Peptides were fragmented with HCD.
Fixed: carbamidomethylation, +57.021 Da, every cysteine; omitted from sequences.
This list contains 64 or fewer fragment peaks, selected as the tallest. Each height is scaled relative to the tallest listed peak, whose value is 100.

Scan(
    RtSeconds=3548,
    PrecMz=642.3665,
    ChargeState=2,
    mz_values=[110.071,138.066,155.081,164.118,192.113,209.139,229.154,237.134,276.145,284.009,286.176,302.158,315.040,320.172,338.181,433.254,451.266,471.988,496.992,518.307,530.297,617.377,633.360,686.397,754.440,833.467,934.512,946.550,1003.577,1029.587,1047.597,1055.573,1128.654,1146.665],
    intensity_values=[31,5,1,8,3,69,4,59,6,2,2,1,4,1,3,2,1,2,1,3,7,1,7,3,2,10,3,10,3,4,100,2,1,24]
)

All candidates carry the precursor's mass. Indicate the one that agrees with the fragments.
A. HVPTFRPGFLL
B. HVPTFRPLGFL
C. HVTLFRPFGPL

HVTLFRPFGPL, labeled C. Ion types: b and y; matched: 3 for A, 3 for B and 13 for C.

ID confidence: 0.99
What each peak is: 1047.597 y9 | 209.139 a2 | 237.134 b2 | 110.071 H immonium | 1146.665 y10 | 946.550 y8 | 833.467 y7 | 633.360 precursor-H2O^2 | 530.297 y5 | 229.154 y2 | 1029.587 y9-H2O | 338.181 b3 | 686.397 y6 | 518.307 internal TLFR | 286.176 y3 | 1055.573 b9 | 754.440 b6 | 433.254 b4-H2O | 155.081 internal GP | 320.172 b3-H2O | 1128.654 y10-H2O | 451.266 b4